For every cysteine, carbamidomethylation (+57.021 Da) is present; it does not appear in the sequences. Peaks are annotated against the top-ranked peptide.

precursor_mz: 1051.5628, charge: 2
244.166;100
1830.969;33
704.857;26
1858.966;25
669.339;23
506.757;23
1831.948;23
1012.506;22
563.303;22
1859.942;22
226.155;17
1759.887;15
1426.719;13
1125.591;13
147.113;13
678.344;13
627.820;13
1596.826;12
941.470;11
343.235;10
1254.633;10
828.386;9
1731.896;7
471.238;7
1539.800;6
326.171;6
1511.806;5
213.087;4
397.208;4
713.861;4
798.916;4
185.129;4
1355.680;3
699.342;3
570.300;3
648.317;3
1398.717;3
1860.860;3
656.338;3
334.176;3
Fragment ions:
147.11  y(1)
185.13  internal IA
226.16  y(2)-H2O
244.17  y(2)
334.18  internal IGY
343.24  y(3)
506.76  b(10)²⁺
563.30  b(11)²⁺
570.30  b(6)
627.82  b(12)²⁺
669.34  b(13)-H2O²⁺
678.34  b(13)²⁺
699.34  b(7)
704.86  b(14)-H2O²⁺
713.86  b(14)²⁺
798.92  b(16)²⁺
828.39  b(8)
941.47  b(9)
1012.51  b(10)
1125.59  b(11)
1254.63  b(12)
1355.68  b(13)
1398.72  a(14)
1426.72  b(14)
1511.81  a(15)
1539.80  b(15)
1596.83  b(16)
1731.90  a(17)
1759.89  b(17)
1830.97  a(18)
1858.97  b(18)
Peptide: RVAGGEEEIAIETAIGYVPK, probability 0.99
Formula: C93H152N24O31 | Theoretical neutral mass: 2101.1055 Da | Share of listed intensity explained: 86% | Bond coverage: 14 of 19 | Protein: Phosphoenolpyruvate carboxykinase [GTP] (pck-1, O44906) | Residues: 570-589 | Species: Caenorhabditis elegans | Observed mass: 2101.111 Da

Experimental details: The study's record names Caenorhabditis elegans and Homo sapiens. The proteins underwent trypsin digestion. Fragment spectra were generated by HCD and measured on Q Exactive HF.